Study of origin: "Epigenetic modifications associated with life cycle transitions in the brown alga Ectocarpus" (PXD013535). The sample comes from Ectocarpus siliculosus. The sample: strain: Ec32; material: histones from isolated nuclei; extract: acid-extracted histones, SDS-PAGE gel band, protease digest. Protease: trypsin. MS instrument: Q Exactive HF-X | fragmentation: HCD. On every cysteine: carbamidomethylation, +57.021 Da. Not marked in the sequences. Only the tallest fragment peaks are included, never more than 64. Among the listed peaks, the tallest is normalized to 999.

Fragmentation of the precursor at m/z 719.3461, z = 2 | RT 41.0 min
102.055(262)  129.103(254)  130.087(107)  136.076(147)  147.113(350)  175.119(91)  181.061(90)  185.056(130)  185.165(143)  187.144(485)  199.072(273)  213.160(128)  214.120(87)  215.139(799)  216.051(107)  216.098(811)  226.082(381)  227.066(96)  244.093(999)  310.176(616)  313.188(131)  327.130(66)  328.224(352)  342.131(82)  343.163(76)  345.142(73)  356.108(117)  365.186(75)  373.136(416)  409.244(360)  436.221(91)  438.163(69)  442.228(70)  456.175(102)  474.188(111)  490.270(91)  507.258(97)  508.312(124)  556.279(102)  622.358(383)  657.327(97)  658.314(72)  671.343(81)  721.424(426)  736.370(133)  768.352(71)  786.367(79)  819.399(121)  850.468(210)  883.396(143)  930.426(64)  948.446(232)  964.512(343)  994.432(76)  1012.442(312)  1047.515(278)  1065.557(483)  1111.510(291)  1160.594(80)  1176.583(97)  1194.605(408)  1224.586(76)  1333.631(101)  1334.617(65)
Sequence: NEETNEVNVVYK (prob. 0.99)
Molecular formula: C61H96N16O24
Bonds covered: 10 of 11
Protein: Ribosomal protein rpS22, plastidal (rps22, D8LG85)
Protein positions: 243-254
Taxon: Ectocarpus siliculosus
Measured neutral mass: 1436.678 Da
Stretches of unproven order: N1-E2
Labelled peaks: 244.093 -> b2, 216.098 -> a2, 310.176 -> y2, 1065.557 -> y9, 721.424 -> y6, 373.136 -> b3, 1194.605 -> y10, 622.358 -> y5, 226.082 -> b2-H2O, 409.244 -> y3, 147.113 -> y1, 964.512 -> y8, 102.055 -> imm E, 129.103 -> y1-H2O, 850.468 -> y7, 136.076 -> imm Y, 313.188 -> int(VNV), 508.312 -> y4, 356.108 -> b3-NH3, 474.188 -> b4, 130.087 -> y1-NH3, 456.175 -> b4-H2O, 1176.583 -> y10-H2O, 227.066 -> b2-NH3, 214.120 -> int(VN), 343.163 -> int(NEV), 345.142 -> a3, 442.228 -> int(EVNV)
Probably co-isolated: TLIVEM[Oxidation]TQAAM[Oxidation]AK (2+), giving 215.139 -> b2, 328.224 -> b3, 365.186 -> y3, 436.221 -> y4, 507.258 -> y5, 736.370 -> y7, 883.396 -> y8, 1012.442 -> y9, 1111.510 -> y10